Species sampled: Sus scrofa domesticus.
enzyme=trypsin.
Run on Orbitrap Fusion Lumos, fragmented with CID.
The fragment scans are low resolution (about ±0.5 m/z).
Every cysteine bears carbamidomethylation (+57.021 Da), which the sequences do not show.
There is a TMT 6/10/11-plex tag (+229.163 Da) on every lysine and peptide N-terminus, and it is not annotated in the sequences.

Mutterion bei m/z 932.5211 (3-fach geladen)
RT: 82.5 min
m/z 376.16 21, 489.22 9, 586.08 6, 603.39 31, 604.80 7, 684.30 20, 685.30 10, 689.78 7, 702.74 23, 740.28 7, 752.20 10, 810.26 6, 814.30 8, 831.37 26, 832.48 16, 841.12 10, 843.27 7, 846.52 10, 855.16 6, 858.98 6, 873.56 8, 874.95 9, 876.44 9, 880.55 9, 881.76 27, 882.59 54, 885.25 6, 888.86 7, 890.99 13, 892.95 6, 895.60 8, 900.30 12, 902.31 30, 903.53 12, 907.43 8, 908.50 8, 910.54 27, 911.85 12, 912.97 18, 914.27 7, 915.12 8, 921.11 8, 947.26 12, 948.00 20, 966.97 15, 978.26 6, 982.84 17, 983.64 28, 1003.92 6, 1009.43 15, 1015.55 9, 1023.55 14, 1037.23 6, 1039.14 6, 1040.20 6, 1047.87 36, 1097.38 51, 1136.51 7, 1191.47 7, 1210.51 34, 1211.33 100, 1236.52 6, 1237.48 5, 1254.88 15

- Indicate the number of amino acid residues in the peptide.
  Residues: 21.

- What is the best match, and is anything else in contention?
  * NVQLPEVNINEETALAEVNLK (0.99)

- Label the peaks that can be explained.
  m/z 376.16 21 [y1], 489.22 9 [y2], 586.08 6 [n/a], 603.39 31 [y3], 604.80 7 [n/a], 684.30 20 [b4], 685.30 10 [b4 isotope], 689.78 7 [n/a], 702.74 23 [n/a], 740.28 7 [b11 2+], 752.20 10 [n/a], 810.26 6 [n/a], 814.30 8 [y5-NH3], 831.37 26 [y5], 832.48 16 [y5 isotope], 841.12 10 [n/a], 843.27 7 [n/a], 846.52 10 [b13-H2O 2+], 855.16 6 [n/a], 858.98 6 [n/a], 873.56 8 [n/a], 874.95 9 [n/a], 876.44 9 [n/a], 880.55 9 [n/a], 881.76 27 [n/a], 882.59 54 [n/a], 885.25 6 [n/a], 888.86 7 [n/a], 890.99 13 [b14 2+], 892.95 6 [n/a], 895.60 8 [n/a], 900.30 12 [n/a], 902.31 30 [y6], 903.53 12 [n/a], 907.43 8 [n/a], 908.50 8 [n/a], 910.54 27 [b6], 911.85 12 [n/a], 912.97 18 [n/a], 914.27 7 [n/a], 915.12 8 [n/a], 921.11 8 [n/a], 947.26 12 [n/a], 948.00 20 [b15 2+], 966.97 15 [n/a], 978.26 6 [n/a], 982.84 17 [b16 2+], 983.64 28 [n/a], 1003.92 6 [n/a], 1009.43 15 [b7], 1015.55 9 [y7], 1023.55 14 [n/a], 1037.23 6 [n/a], 1039.14 6 [n/a], 1040.20 6 [n/a], 1047.87 36 [b17 2+], 1097.38 51 [b18 2+], 1136.51 7 [n/a], 1191.47 7 [n/a], 1210.51 34 [b20 2+], 1211.33 100 [n/a], 1236.52 6 [b9], 1237.48 5 [b9 isotope], 1254.88 15 [n/a]

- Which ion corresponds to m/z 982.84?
  The ion b16 2+ gives the peak at m/z 982.84; it corresponds to the first 16 residues (NVQLPEVNINEETALA), charge 2+.

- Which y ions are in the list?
  y1, y2, y3, y5, y6 and y7.

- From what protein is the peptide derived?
  Exosome complex component RRP43 (A0A8D0WHM6), residues 265 to 285 (shared; other genes: 11).

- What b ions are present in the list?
  b4, b6, b7, b9, b11, b14, b15, b16, b17, b18 and b20.